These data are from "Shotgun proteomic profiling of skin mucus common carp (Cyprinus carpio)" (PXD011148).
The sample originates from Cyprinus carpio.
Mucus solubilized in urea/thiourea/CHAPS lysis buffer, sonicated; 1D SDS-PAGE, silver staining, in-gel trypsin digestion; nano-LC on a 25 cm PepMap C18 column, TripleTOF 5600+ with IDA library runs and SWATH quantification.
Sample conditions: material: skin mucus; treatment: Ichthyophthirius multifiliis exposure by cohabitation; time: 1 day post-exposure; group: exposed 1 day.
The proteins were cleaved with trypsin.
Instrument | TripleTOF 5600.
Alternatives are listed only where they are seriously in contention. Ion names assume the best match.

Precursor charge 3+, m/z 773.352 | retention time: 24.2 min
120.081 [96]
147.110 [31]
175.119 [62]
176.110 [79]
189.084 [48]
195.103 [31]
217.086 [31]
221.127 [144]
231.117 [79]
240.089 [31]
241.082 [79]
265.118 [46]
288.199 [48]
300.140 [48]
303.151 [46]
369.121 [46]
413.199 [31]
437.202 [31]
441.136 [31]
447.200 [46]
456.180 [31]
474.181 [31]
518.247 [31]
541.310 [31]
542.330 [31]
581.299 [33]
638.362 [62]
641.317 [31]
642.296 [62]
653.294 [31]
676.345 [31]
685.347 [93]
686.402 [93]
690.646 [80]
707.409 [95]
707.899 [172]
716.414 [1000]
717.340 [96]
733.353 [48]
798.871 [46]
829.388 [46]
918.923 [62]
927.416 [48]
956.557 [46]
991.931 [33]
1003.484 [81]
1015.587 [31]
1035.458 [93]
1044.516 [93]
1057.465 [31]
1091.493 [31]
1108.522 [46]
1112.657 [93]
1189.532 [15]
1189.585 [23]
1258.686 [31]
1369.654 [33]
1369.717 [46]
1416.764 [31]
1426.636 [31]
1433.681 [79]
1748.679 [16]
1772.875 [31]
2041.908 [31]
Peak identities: 147.110 = y1 +K, 642.296 = y5, 447.200 = y7 2+ +HN, 1108.522 = y9 +SK, 1433.681 = y12 +PDL, 717.340 = y12 2+, 798.871 = y13 2+ +Y, 927.416 = y15 2+ +QE, 991.931 = y16 2+ +E, 1035.458 = y17 2+ +S, 690.646 = y17 3+, 829.388 = y7-CH4SO, 1044.516 = y9-CH4SO, 1091.493 = y9-NH3, 918.923 = y15-NH3 2+, 231.117 = b2-H2O, 221.127 = a2, 413.199 = int PDLS, 474.181 = int SEQE, 120.081 = imm(F)
Ranking:
* FTSEQEYPDLSKHNNYM(+15.99)AK | strong
PTMs: oxidation on M17
Formula: C101H148N26O35S
Theoretical neutral mass: 2317.0321 Da
Matched intensity: 30%
Cleavages seen: 9 of 18
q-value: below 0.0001
Observed mass: 2317.034 Da
Stretches of unproven order: F1-T2, Q5-E6, P8-L10, S11-K12, H13-N14, N15-A18